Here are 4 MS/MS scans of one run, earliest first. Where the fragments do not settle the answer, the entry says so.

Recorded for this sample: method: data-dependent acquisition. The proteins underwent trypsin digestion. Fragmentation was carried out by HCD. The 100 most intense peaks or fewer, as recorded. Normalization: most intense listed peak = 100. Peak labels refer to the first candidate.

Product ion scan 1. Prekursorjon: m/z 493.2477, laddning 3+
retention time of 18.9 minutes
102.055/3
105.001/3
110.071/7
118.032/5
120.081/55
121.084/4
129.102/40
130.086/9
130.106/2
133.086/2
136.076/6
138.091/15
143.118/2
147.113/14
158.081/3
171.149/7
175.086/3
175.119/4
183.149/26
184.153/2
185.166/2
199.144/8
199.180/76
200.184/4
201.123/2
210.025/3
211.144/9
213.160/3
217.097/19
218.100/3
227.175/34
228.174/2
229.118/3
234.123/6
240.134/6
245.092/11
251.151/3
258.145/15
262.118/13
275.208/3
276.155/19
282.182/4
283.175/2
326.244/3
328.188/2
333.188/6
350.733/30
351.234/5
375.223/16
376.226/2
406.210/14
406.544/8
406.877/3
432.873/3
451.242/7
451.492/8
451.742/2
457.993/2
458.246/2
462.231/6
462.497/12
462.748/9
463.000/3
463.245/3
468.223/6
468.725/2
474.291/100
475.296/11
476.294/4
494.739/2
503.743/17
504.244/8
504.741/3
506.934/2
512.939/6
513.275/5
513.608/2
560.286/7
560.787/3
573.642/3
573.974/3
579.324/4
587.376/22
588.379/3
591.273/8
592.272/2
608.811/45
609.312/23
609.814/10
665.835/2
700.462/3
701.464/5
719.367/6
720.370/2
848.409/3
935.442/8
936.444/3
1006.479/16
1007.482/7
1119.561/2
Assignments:
102.055: imm E
120.081: imm F
121.084: imm F iso1
175.119: y1
234.123: a2
245.092: b2-NH3
262.118: b2
282.182: internal PIA
333.188: y3
406.210: y11(3+)
406.544: y11(3+) iso1
406.877: y11(3+) iso2
462.231: y4
468.223: y8(2+)
468.725: y8(2+) iso1
503.743: y9(2+)
504.244: y9(2+) iso1
504.741: y9(2+) iso2
560.286: y10(2+)
560.787: y10(2+) iso1
591.273: y5
592.272: y5 iso1
608.811: y11(2+)
609.312: y11(2+) iso1
609.814: y11(2+) iso2
665.835: y12(2+)
719.367: y6
720.370: y6 iso1
848.409: y7
935.442: y8
936.444: y8 iso1
1006.479: y9
1007.482: y9 iso1
1119.561: y10
Peptide candidates:
1. FNPIASEKEEGTR: 99%

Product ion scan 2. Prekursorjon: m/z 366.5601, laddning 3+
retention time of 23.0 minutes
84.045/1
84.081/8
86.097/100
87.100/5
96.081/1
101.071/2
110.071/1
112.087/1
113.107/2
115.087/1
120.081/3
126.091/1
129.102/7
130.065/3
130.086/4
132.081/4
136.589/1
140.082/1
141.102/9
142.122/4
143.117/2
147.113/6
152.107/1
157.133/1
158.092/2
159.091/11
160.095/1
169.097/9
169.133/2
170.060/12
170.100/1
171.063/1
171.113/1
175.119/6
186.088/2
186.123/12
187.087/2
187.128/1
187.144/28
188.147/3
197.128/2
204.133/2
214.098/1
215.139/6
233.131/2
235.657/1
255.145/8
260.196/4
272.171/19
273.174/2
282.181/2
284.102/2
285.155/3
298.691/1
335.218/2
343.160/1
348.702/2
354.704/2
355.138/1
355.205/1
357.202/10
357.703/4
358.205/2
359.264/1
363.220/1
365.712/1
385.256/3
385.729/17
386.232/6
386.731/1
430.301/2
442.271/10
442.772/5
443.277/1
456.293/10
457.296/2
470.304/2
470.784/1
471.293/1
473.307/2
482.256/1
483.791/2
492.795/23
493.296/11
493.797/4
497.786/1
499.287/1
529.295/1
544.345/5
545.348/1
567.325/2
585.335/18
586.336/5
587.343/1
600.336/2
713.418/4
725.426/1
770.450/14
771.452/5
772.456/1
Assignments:
84.045: imm E-H2O
86.097: imm L/I
87.100: imm L/I iso1
112.087: imm R-NH3
136.589: y2(2+)
158.092: y1-NH3
175.119: y1
187.144: a2
188.147: a2 iso1
197.128: b2-H2O
215.139: b2
255.145: y2-NH3
272.171: y2
273.174: y2 iso1
282.181: internal AIP
348.702: b6-NH3(2+)
385.256: y3
385.729: y6(2+)
386.232: y6(2+) iso1
386.731: y6(2+) iso2
442.271: y7(2+)
442.772: y7(2+) iso1
443.277: y7(2+) iso2
456.293: y4
457.296: y4 iso1
483.791: y8-H2O(2+)
492.795: y8(2+)
493.296: y8(2+) iso1
493.797: y8(2+) iso2
499.287: internal IK[+57.0215]EA
529.295: internal TIK[+57.0215]E
567.325: y5-H2O
585.335: y5
586.336: y5 iso1
587.343: y5 iso2
713.418: b6
770.450: y6
771.452: y6 iso1
772.456: y6 iso2
Peptide candidates:
1. ITIK[+57.0215]EAIPR: 75%

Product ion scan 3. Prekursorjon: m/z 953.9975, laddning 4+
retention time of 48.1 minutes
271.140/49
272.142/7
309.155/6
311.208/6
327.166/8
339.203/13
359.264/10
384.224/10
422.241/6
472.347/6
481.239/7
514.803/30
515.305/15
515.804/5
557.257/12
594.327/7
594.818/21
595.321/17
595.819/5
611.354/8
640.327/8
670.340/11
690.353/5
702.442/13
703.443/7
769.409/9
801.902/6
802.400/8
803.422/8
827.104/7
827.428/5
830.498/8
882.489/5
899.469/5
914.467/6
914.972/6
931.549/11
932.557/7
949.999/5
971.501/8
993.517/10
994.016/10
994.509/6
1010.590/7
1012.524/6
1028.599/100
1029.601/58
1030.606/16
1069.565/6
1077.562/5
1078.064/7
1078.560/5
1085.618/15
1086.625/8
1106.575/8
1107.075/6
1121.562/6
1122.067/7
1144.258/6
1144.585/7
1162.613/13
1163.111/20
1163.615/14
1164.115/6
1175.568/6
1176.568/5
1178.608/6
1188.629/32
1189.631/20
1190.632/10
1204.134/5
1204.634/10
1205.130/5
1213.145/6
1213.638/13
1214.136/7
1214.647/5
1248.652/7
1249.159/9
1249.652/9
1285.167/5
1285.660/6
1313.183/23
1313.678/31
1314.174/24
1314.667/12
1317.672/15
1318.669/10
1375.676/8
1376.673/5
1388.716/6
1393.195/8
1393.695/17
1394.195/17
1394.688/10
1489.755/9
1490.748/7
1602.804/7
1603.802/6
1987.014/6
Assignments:
271.140: b3
272.142: b3 iso1
309.155: internal PTQ-H2O
327.166: internal PTQ
339.203: internal QLP
359.264: y3
384.224: b4
472.347: y4
481.239: b5-NH3
514.803: y9(2+)
515.305: y9(2+) iso1
515.804: y9(2+) iso2
557.257: internal PTQTE
594.327: b6-NH3
594.818: y10(2+)
595.321: y10(2+) iso1
595.819: y10(2+) iso2
611.354: b6
670.340: internal PTQTEI
702.442: y6
703.443: y6 iso1
830.498: y7
914.467: y17(2+)
914.972: y17(2+) iso1
931.549: y8
932.557: y8 iso1
993.517: b18(2+)
994.016: b18(2+) iso1
1010.590: y9-H2O
1028.599: y9
1029.601: y9 iso1
1030.606: y9 iso2
1077.562: b20(2+)
1078.064: b20(2+) iso1
1078.560: b20(2+) iso2
1162.613: b22(2+)
1163.111: b22(2+) iso1
1163.615: b22(2+) iso2
1164.115: b22(2+) iso3
1188.629: y10
1189.631: y10 iso1
1190.632: y10 iso2
1204.134: b23-H2O(2+)
1204.634: b23-NH3(2+)
1205.130: b23-NH3(2+) iso1
1213.145: b23(2+)
1213.638: b23(2+) iso1
1214.136: b23(2+) iso2
1214.647: b23(2+) iso3
1248.652: b24(2+)
1249.159: b24(2+) iso1
1249.652: b24(2+) iso2
1313.183: b25(2+)
1313.678: b25(2+) iso1
1314.174: b25(2+) iso2
1314.667: b25(2+) iso3
1317.672: y11
1318.669: y11 iso1
1388.716: y12
1393.195: b26(2+)
1393.695: b26(2+) iso1
1394.195: b26(2+) iso2
1394.688: b26(2+) iso3
1489.755: y13
1490.748: y13 iso1
Peptide candidates:
1. GNVINLSLGFSHPVDH[+57.0215]QLPAGITAEC[+57.0215]PTQTEIVLK: 35%
2. GNVINLSLGFSH[+57.0215]PVDHQLPAGITAEC[+57.0215]PTQTEIVLK: 20%
3. GNVINLSLGFSHPVD[+57.0215]HQLPAGITAEC[+57.0215]PTQTEIVLK: 15%
These differ only in where the modification sits.

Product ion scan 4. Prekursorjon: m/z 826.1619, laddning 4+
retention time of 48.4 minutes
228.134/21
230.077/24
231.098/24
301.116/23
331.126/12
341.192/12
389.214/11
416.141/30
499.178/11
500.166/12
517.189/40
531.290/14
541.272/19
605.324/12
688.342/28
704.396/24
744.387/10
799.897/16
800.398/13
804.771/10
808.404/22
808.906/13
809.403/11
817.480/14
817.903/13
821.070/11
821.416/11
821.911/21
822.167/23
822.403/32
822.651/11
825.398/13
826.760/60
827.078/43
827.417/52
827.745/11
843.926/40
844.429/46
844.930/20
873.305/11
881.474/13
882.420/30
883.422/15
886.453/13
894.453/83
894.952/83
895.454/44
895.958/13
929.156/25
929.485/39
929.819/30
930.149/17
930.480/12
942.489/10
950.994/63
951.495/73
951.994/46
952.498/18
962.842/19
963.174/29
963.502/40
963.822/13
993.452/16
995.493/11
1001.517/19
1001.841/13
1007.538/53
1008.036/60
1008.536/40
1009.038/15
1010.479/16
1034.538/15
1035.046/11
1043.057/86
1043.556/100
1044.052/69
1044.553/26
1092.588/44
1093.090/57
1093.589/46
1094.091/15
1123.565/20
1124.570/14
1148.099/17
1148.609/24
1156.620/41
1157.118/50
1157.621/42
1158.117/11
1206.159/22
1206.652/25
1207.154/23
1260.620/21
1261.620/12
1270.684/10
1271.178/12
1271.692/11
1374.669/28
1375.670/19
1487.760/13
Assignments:
228.134: internal VQ
230.077: internal ND
231.098: internal TE
301.116: b3
331.126: internal NDT
341.192: y2
416.141: b4
499.178: b5-H2O
500.166: b5-NH3
517.189: b5
541.272: y4
688.342: y5
744.387: y12(2+)
799.897: y13-NH3(2+)
800.398: y13-NH3(2+) iso1
808.404: y13(2+)
808.906: y13(2+) iso1
809.403: y13(2+) iso2
821.911: precursor-NH3(4+)
822.167: precursor-NH3(4+) iso1
843.926: y14(2+)
844.429: y14(2+) iso1
844.930: y14(2+) iso2
873.305: b9-H2O
882.420: y7
883.422: y7 iso1
894.453: y15(2+)
894.952: y15(2+) iso1
895.454: y15(2+) iso2
895.958: y15(2+) iso3
929.156: y25(3+)
929.485: y25(3+) iso1
929.819: y25(3+) iso2
930.149: y25(3+) iso3
942.489: y16-NH3(2+)
950.994: y16(2+)
951.495: y16(2+) iso1
951.994: y16(2+) iso2
952.498: y16(2+) iso3
962.842: y26(3+)
963.174: y26(3+) iso1
963.502: y26(3+) iso2
993.452: y8-NH3
1007.538: y17(2+)
1008.036: y17(2+) iso1
1008.536: y17(2+) iso2
1009.038: y17(2+) iso3
1010.479: y8
1034.538: y18-NH3(2+)
1035.046: y18-NH3(2+) iso1
1043.057: y18(2+)
1043.556: y18(2+) iso1
1044.052: y18(2+) iso2
1044.553: y18(2+) iso3
1092.588: y19(2+)
1093.090: y19(2+) iso1
1093.589: y19(2+) iso2
1094.091: y19(2+) iso3
1123.565: y9
1124.570: y9 iso1
1148.099: y20-NH3(2+)
1148.609: y20-NH3(2+) iso1
1156.620: y20(2+)
1157.118: y20(2+) iso1
1157.621: y20(2+) iso2
1158.117: y20(2+) iso3
1206.159: y21(2+)
1206.652: y21(2+) iso1
1207.154: y21(2+) iso2
1260.620: y10
1261.620: y10 iso1
1270.684: y22(2+)
1271.178: y22(2+) iso1
1374.669: y11
1375.670: y11 iso1
1487.760: y12
Peptide candidates:
1. DANDTGSTEVQVALLTAQINHLQGHFAEH[+57.0215]K: 70%